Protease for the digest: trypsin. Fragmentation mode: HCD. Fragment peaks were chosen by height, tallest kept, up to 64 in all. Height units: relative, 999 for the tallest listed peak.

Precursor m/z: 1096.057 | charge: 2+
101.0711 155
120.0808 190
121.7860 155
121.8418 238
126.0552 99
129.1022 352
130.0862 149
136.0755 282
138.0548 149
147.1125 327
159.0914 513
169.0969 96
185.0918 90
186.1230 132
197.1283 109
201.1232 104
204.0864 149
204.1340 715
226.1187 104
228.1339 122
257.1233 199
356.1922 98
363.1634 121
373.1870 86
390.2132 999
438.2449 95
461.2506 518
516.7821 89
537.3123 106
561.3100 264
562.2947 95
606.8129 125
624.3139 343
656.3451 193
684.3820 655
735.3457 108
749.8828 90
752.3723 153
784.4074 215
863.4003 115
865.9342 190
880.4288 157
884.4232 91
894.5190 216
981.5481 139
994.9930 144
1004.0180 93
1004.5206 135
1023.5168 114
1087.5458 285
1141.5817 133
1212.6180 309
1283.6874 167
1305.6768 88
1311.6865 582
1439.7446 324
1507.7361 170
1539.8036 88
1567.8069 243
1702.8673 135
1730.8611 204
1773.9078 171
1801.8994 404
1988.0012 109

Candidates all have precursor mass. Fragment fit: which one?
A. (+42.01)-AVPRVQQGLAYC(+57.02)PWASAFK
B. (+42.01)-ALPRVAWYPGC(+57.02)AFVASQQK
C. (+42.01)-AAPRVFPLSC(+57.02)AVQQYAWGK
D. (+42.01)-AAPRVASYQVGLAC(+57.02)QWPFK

(+42.01)-AAPRVFPLSC(+57.02)AVQQYAWGK, option C.

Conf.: 99%
Ion assignments:
y1: 147.1125
y2: 204.1340
y3: 390.2132
y4: 461.2506
y5: 624.3139
y6: 752.3723
y7: 880.4288
y13: 1507.7361
y17²⁺: 1004.0180
b2: 185.0918
b4: 438.2449
b5: 537.3123
b6: 684.3820
b8: 894.5190
b9: 981.5481
b10: 1141.5817
b11: 1212.6180
b11²⁺: 606.8129
b12: 1311.6865
b12²⁺: 656.3451
b13: 1439.7446
b14: 1567.8069
b14²⁺: 784.4074
b15: 1730.8611
b15²⁺: 865.9342
b16: 1801.8994
y1-H2O: 129.1022
y1-NH3: 130.0862
y2-H2O: 186.1230
y3-NH3: 373.1870
y6-NH3: 735.3457
y7-NH3: 863.4003
b10-H2O²⁺: 562.2947
a12: 1283.6874
a14: 1539.8036
a15: 1702.8673
a16: 1773.9078
precursor-NH3²⁺: 1087.5458
internal AP: 169.0969
internal LS: 201.1232
internal VQ: 228.1339
internal QQ: 257.1233
internal VQQ: 356.1922
internal QYA: 363.1634
imm. Q: 101.0711
imm. F: 120.0808
imm. Y: 136.0755
imm. W: 159.0914
y17²⁺ 13C: 1004.5206